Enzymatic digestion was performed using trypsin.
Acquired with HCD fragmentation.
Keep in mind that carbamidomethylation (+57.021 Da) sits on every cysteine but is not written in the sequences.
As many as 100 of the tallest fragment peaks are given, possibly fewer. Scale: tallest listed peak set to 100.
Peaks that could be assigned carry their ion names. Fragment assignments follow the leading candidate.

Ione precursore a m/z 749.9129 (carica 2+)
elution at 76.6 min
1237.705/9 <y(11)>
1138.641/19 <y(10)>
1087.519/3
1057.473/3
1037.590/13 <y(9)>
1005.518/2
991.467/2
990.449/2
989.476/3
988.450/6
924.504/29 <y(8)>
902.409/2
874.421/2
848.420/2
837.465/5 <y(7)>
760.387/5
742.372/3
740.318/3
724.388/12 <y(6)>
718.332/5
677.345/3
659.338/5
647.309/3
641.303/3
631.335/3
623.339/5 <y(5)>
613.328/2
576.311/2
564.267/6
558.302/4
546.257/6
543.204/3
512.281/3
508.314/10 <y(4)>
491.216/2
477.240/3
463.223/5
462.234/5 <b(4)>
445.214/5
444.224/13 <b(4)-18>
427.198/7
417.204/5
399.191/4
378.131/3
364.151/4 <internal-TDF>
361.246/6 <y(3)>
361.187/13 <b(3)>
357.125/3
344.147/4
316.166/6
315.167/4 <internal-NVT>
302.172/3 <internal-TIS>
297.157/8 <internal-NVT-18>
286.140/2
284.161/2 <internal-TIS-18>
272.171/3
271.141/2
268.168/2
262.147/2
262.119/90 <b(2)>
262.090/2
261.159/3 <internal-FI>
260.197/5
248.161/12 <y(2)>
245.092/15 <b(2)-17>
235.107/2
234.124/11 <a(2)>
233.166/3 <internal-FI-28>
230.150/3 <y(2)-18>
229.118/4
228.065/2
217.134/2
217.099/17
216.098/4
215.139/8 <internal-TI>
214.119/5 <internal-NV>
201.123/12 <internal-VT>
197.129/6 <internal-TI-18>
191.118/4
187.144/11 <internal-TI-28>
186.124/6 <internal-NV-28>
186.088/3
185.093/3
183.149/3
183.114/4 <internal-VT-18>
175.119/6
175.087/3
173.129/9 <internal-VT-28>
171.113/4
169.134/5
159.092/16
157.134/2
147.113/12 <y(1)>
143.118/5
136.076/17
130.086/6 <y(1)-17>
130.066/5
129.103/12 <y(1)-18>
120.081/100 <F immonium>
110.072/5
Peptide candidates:
1. FNVTISLTDFITK 0.99
PTMs: none
Chemical formula: C70H111N15O21
Calculated monoisotopic mass: 1497.8079 Da
Precursor error: +2.2 ppm
Backbone bonds with an ion: 11 of 12
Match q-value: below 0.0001